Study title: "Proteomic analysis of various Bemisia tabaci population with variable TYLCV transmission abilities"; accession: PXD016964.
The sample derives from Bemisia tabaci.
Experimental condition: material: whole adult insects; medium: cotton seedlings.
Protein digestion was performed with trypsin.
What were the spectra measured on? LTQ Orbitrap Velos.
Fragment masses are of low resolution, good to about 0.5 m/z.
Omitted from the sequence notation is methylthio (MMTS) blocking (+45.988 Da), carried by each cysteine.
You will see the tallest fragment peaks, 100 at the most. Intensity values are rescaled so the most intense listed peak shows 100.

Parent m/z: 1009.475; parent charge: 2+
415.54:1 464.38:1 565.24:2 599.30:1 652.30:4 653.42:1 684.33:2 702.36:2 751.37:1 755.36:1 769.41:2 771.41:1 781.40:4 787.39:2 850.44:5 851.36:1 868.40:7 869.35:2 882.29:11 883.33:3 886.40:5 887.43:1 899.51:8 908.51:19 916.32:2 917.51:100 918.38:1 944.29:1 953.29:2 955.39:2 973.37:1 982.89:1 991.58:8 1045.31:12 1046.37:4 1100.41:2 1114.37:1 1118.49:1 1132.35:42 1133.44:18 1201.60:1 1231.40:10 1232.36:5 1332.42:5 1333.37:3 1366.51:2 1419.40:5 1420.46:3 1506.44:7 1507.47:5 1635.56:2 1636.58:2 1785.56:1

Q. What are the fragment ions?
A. 565.24 is y5 | 652.30 is y6 | 781.40 is y7 | 882.29 is y8 | 1045.31 is y9 | 1132.35 is y10 | 1231.40 is y11 | 1332.42 is y12 | 1419.40 is y13 | 1506.44 is y14 | 1635.56 is y15 | 917.51 is y17^2 | 886.40 is b9 | 973.37 is b10 | 1366.51 is b13 | 908.51 is y17-H2O^2 | 868.40 is b9-H2O | 955.39 is b10-H2O | 653.42 is y6 iso1 | 869.35 is b9-H2O iso1 | 883.33 is y8 iso1 | 887.43 is b9 iso1 | 1046.37 is y9 iso1 | 1133.44 is y10 iso1 | 1232.36 is y11 iso1 | 1333.37 is y12 iso1 | 1420.46 is y13 iso1 | 1507.47 is y14 iso1 | 1636.58 is y15 iso1

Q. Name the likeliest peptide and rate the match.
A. LAPTESSTVSYTESTETSK
Reliability: almost certain
Other candidates: -

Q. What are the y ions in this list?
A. y5, y6, y7, y8, y9, y10, y11, y12, y13, y14, y15 and y17.

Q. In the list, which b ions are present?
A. b9, b10 and b13.